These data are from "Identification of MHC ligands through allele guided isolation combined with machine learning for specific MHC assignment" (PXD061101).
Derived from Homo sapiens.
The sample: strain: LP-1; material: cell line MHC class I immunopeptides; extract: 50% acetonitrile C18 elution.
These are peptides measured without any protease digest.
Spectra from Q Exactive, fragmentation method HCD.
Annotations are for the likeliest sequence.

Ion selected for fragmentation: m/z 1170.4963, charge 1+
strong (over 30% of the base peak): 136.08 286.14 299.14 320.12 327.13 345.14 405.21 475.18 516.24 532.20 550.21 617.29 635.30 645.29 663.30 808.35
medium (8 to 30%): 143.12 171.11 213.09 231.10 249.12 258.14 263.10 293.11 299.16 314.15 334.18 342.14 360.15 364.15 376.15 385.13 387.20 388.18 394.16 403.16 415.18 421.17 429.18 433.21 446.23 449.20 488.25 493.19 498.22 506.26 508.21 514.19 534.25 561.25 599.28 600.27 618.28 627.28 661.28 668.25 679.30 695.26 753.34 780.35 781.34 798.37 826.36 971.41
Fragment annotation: 345.14 y2 +YY, 508.21 y3 +Y, 231.10 b2 +ET, 493.19 b4 +FD, 550.21 b5 +G, 663.30 b6 +I, 826.36 b7 +Y, 327.13 y2-H2O, 475.18 b4-H2O, 532.20 b5-H2O, 645.29 b6-H2O, 808.35 b7-H2O, 971.41 b8-H2O, 635.30 a6, 798.37 a7, 286.14 internal DGI, 320.12 internal FDG, 334.18 internal GIY, 364.15 internal TFD, 421.17 internal TFDG, 433.21 internal FDGI, 449.20 internal DGIY, 136.08 imm. Y
Leading candidate: ETFDGIYYY (confidence 50%) / ETFDGLYYY (confidence 50%)
Mass alone cannot separate the I and L versions.